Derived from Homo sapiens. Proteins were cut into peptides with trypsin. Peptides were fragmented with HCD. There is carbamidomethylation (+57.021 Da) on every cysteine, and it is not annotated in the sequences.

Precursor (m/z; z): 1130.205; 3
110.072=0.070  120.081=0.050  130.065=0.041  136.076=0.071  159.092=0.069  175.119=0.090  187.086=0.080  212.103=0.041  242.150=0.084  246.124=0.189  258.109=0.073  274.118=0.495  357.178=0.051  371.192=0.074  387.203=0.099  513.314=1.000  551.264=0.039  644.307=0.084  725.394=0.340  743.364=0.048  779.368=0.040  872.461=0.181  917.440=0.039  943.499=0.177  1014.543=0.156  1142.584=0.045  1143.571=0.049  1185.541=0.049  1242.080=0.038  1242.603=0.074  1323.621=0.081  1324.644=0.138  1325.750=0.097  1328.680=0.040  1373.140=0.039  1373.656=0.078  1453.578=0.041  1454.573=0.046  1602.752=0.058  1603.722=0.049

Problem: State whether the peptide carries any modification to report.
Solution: No modification to report.

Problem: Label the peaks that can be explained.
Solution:
- y1, 175.119
- y4, 513.314
- y6, 725.394
- y7, 872.461
- y8, 943.499
- y9, 1014.543
- y10, 1142.584
- y11, 1328.680
- y13, 1602.752
- y20²⁺, 1185.541
- y21²⁺, 1242.080
- y22²⁺, 1323.621
- y23²⁺, 1373.140
- b2, 274.118
- b3, 387.203
- b5, 644.307
- b6, 743.364
- a2, 246.124
- internal LQ, 242.150
- internal QE, 258.109
- internal QEV, 357.178
- internal LQE, 371.192
- imm. H, 110.072
- imm. F, 120.081
- imm. Y, 136.076
- imm. W, 159.092

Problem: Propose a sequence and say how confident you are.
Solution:
1. SWLQEVYLTDEVSHVNCWQAAFPDPQLR, firm, 99%

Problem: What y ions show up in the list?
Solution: y1, y4, y6, y7, y8, y9, y10, y11, y13, y20, y21, y22 and y23.

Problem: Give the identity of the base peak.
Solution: For m/z 513.314, the assignment is y4: the last 4 residues (PQLR), charge 1+.

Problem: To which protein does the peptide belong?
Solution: Cilia- and flagella-associated protein 161 (CFAP161, Q6P656), residues 176 to 203.